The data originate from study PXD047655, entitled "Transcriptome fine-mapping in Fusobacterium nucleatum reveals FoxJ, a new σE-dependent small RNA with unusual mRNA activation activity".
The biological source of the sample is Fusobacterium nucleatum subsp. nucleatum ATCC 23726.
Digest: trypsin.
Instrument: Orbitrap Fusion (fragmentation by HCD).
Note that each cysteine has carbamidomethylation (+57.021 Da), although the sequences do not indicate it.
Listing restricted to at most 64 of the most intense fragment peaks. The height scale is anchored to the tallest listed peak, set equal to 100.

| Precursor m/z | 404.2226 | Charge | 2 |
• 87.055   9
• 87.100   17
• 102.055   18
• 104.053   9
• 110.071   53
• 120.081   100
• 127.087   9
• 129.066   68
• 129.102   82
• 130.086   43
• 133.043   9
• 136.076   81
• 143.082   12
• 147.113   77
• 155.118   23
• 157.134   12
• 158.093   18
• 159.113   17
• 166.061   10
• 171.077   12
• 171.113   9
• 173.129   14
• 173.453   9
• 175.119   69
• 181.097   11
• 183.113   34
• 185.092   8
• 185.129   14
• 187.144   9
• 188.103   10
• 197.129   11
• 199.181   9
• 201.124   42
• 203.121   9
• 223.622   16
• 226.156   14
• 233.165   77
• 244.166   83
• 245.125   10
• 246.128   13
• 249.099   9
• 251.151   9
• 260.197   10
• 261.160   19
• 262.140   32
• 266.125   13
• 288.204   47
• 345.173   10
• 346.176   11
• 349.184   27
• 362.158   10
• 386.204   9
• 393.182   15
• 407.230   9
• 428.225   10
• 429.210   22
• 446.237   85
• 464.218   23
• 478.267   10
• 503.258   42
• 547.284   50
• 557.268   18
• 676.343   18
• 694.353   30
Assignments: 175.119: y1 | 349.184: y3 | 446.237: y4 | 223.622: y4++ | 547.284: y5 | 694.353: y6 | 261.160: b2 | 158.093: y1-NH3 | 245.125: y2-NH3 | 428.225: y4-H2O | 429.210: y4-NH3 | 676.343: y6-H2O | 233.165: a2 | 346.176: internal FTP | 120.081: imm. F
Peptide: IFTPSSR, 99%
Precursor mass error: +2.5 ppm; Intensity explained: 33%; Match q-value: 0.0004; Taxon: Fusobacterium nucleatum